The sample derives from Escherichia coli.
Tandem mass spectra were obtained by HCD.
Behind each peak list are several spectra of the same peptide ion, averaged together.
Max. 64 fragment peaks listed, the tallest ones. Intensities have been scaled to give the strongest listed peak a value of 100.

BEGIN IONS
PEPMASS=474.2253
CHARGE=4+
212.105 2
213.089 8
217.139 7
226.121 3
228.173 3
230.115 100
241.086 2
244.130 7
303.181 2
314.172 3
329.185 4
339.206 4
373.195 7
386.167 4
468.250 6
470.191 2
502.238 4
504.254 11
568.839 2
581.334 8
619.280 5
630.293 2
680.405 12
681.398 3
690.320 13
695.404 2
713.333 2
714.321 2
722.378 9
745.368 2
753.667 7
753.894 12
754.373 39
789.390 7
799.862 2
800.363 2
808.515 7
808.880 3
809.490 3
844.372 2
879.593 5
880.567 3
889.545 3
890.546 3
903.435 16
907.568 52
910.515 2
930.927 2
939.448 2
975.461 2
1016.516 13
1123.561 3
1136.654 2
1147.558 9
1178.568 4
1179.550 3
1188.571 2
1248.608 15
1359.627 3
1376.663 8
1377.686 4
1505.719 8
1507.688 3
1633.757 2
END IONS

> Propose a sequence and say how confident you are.
MIQEQTM[+15.9949]LNVADNSGAR (confidence 99%)

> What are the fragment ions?
217.139 a2 | 303.181 y3 | 373.195 b3 | 502.238 b4 | 504.254 y5 | 619.280 y6 | 630.293 b5 | 690.320 y7 | 713.333 b6-H2O | 714.321 b6-NH3 | 789.390 y8 | 903.435 y9 | 1016.516 y10

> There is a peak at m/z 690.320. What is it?
It is y7 at m/z 690.320: the last 7 residues (ADNSGAR), charge 1+.

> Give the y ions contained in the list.
y3, y5, y6, y7, y8, y9 and y10.

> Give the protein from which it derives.
Large ribosomal subunit protein uL14 (rplN, P0ADY3), residues 1 to 17.

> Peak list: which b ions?
b3, b4 and b5.